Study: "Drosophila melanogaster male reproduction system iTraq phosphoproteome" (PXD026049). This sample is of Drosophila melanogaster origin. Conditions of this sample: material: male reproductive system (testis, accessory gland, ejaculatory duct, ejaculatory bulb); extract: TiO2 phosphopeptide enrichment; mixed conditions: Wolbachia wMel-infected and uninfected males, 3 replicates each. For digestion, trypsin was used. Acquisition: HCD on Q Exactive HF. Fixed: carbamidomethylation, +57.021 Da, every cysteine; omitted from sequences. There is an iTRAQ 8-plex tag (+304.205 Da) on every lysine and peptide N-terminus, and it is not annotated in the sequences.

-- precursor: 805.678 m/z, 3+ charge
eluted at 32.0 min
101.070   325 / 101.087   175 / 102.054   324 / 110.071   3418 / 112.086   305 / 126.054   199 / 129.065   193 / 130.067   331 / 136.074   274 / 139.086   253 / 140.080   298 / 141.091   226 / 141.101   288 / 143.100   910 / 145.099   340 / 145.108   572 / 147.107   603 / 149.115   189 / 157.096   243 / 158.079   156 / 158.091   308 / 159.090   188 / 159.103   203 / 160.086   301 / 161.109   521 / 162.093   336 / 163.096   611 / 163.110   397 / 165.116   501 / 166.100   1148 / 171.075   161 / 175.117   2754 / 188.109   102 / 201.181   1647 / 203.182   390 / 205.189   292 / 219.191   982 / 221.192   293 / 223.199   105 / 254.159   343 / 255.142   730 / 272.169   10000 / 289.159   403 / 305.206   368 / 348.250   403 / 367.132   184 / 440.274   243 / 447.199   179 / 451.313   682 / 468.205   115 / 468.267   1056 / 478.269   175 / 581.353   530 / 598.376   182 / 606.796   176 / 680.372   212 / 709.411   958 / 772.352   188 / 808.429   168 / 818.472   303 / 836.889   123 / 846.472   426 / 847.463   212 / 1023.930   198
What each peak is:
y(1) 175.117
y(2) 272.169
b(1) 468.267
b(2) 581.353
b(3) 709.411
b(4) 846.472
b(8)++ 606.796
y(1)-NH3 158.091
y(2)-H2O 254.159
y(2)-NH3 255.142
b(11)-H3PO4++ 772.352
b(12)-H3PO4++ 836.889
a(1) 440.274
a(4) 818.472
internal-HGGD 367.132
imm(Q) 101.070
imm(E) 102.054
imm(H) 110.071
imm(R-NH3) 112.086
imm(Y) 136.074
Possible peptides:
  YLQHHGGDFS[Phospho]DEEEDPR, 99%
Modified residues: phosphorylation on S10; Formula: C93[13C]7H144N28[15N]O39P; Theoretical neutral mass: 2414.0119 Da; Share of listed intensity explained: 58%; Backbone bonds with an ion: 7 of 16; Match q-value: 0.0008; Observed mass: 2414.012 Da; Residues the ladder does not order: H5-D8, F9-D15